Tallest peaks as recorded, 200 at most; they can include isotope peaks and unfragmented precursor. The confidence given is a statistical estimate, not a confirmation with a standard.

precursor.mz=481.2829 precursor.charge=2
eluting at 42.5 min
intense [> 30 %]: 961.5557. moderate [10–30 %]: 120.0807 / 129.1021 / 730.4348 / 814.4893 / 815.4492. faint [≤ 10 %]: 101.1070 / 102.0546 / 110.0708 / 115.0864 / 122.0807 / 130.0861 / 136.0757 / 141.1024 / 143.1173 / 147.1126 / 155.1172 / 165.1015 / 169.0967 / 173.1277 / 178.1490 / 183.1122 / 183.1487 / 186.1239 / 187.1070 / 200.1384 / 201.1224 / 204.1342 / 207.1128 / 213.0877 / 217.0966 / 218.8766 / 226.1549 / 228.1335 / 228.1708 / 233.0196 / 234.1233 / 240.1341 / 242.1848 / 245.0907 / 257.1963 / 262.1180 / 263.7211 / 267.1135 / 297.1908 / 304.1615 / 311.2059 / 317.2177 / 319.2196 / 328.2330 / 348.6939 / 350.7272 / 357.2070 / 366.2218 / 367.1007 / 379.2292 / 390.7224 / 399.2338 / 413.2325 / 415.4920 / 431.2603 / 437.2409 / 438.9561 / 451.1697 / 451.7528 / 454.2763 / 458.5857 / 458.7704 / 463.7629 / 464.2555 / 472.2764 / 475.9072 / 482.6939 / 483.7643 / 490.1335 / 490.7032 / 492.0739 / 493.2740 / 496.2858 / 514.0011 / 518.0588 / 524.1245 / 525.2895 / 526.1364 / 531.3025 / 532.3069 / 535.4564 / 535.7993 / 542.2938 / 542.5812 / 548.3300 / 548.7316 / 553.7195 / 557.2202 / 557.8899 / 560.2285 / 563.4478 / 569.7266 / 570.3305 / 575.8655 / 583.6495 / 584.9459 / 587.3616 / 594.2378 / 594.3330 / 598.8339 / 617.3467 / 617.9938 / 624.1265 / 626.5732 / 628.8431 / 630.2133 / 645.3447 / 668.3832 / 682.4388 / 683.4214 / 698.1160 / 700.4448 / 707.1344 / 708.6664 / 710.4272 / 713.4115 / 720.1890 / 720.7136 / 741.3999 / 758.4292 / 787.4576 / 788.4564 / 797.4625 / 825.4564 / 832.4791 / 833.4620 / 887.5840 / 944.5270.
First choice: FNIRNIGK - high
Modifications: none; Formula: C43H72N14O11; Intensity explained: 74%; Bonds covered: 7 of 7; Source protein: Small ribosomal subunit protein eS1 (RPS3A, P61247)
Marked peaks:
961.5557	parent+
129.1021	y1-H2O+
730.4348	a6+
815.4492	b7+
814.4893	y7+
120.0807	imm F
700.4448	y6+
645.3447	b5+
758.4292	b6+
204.1342	y2+
587.3616	y5+
262.1180	b2+
147.1126	y1+
130.0861	y1-NH3+
797.4625	y7-NH3+
787.4576	a7+
186.1239	y2-H2O+
531.3025	b4+
683.4214	y6-NH3+
317.2177	y3+
399.2338	y7-NH3++
472.2764	parent-H2O++
245.0907	b2-NH3+
570.3305	y5-NH3+
741.3999	b6-NH3+
788.4564	a7+ M+1
617.3467	a5+
234.1233	a2+
431.2603	y4+
532.3069	b4+ M+1
350.7272	y6++
101.1070	imm K
187.1070	y2-NH3+

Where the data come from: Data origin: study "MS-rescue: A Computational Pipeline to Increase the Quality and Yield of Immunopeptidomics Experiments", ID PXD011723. The biological source of the sample is Homo sapiens. The peptides went into the measurement without being digested by a protease. The mass spectrometer used for acquisition was Orbitrap Fusion Lumos.